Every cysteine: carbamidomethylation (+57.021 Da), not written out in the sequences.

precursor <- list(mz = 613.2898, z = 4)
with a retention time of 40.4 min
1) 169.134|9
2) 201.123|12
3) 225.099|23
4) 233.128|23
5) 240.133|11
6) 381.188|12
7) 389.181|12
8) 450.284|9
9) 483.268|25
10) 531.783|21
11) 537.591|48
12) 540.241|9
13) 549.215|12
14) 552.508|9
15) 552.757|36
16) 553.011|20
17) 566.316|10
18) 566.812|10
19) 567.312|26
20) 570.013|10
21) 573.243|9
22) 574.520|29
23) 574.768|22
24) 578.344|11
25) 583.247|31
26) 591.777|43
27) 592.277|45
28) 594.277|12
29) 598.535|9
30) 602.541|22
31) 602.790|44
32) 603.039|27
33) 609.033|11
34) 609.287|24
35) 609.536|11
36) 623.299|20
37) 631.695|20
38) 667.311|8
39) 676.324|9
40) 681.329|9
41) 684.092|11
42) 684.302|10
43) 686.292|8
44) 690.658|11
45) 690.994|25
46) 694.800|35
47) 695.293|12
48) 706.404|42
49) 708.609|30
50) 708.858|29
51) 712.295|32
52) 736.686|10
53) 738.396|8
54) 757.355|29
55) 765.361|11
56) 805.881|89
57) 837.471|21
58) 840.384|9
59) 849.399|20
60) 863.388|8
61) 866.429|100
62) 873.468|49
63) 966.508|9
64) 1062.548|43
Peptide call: (carb)-LSHSDEKPYQCPVCQQRFK, secure, 99%
PTMs: carbamylation on the N-terminus | Chemical formula: C104H160N32O33S2 | Monoisotopic mass: 2449.1267 Da | Mass error: +1.4 ppm | Matched intensity: 51% | Protein match: Myc-associated zinc finger protein (MAZ, P56270) | Position in protein: 299-317 | Species: Homo sapiens
What each peak is:
1) 169.134|9 = none
2) 201.123|12 = none
3) 225.099|23 = internal-SH
4) 233.128|23 = none
5) 240.133|11 = none
6) 381.188|12 = b3+
7) 389.181|12 = internal-PYQ
8) 450.284|9 = y3+
9) 483.268|25 = none
10) 531.783|21 = y8++
11) 537.591|48 = y12+++
12) 540.241|9 = none
13) 549.215|12 = internal-PYQC
14) 552.508|9 = y17++++
15) 552.757|36 = none
16) 553.011|20 = none
17) 566.316|10 = none
18) 566.812|10 = none
19) 567.312|26 = none
20) 570.013|10 = none
21) 573.243|9 = none
22) 574.520|29 = none
23) 574.768|22 = none
24) 578.344|11 = y4+
25) 583.247|31 = b5+
26) 591.777|43 = none
27) 592.277|45 = none
28) 594.277|12 = none
29) 598.535|9 = none
30) 602.541|22 = none
31) 602.790|44 = none
32) 603.039|27 = none
33) 609.033|11 = parent-NH3++++
34) 609.287|24 = parent-NH3++++ M+1
35) 609.536|11 = parent-NH3++++ M+2
36) 623.299|20 = y14+++
37) 631.695|20 = none
38) 667.311|8 = y10-NH3++
39) 676.324|9 = none
40) 681.329|9 = none
41) 684.092|11 = none
42) 684.302|10 = none
43) 686.292|8 = b11-NH3++
44) 690.658|11 = y16+++
45) 690.994|25 = y16+++ M+1
46) 694.800|35 = b11++
47) 695.293|12 = none
48) 706.404|42 = y5+
49) 708.609|30 = none
50) 708.858|29 = none
51) 712.295|32 = b6+
52) 736.686|10 = none
53) 738.396|8 = none
54) 757.355|29 = y11++
55) 765.361|11 = y18+++
56) 805.881|89 = y12++
57) 837.471|21 = none
58) 840.384|9 = b7+
59) 849.399|20 = y6-NH3+
60) 863.388|8 = none
61) 866.429|100 = y6+
62) 873.468|49 = none
63) 966.508|9 = none
64) 1062.548|43 = y8+

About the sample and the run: The sample originates from Homo sapiens. Sample details: strain: U2OS; extract: His10-SUMO-2 conjugate purification (denaturing). Protein cleavage by trypsin. The fragments were produced by HCD.